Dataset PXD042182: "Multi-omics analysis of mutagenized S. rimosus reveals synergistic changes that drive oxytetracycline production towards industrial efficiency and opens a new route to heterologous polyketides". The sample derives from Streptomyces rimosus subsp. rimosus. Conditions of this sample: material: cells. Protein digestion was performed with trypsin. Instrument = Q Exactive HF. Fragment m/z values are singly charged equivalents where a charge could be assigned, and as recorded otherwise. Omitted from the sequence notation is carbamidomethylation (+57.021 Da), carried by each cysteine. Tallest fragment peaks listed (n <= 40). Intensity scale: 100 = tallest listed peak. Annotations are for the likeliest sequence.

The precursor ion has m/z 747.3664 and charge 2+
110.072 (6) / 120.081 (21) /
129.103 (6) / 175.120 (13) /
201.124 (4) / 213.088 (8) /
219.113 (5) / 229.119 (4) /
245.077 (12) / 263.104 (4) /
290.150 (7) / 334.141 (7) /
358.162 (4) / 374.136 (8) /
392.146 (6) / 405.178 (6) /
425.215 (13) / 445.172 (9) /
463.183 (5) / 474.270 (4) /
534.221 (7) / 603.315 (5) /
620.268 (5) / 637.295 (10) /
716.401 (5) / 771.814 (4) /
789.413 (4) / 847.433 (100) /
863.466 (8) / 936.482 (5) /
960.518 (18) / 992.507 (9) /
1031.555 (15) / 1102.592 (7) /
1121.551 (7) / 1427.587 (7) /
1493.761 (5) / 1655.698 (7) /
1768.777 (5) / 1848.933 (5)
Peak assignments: y1 +R = 175.120 | y3 +SY = 425.215 | y5 +PD = 637.295 | y7 +PL = 847.433 | y8 +L = 960.518 | y9 +A = 1031.555 | y10 +A = 1102.592 | b2 +ED = 245.077 | b3 +F = 392.146 | b4 +A = 463.183 | b5 +A = 534.221 | y5-NH3 = 620.268 | b3-H2O = 374.136 | b4-H2O = 445.172 | b9-H2O = 936.482 | internal PD = 213.088 | internal FA = 219.113 | internal DF = 263.104 | internal FAA = 290.150 | internal DFA = 334.141 | internal DFAA = 405.178 | Imm-F = 120.081
First choice: EDFAALPLPDSYR
Posterior probability: 0.99
PTMs: none; Formula: C68H100N16O22; Explained intensity: 74%; Bond coverage: 8 of 12; From protein: Crotonyl-CoA reductase (ccr, A0ABY3YVC1); Species: Streptomyces rimosus; Residues whose order the peaks leave open: E1-D2, P7-L8, P9-D10, S11-Y12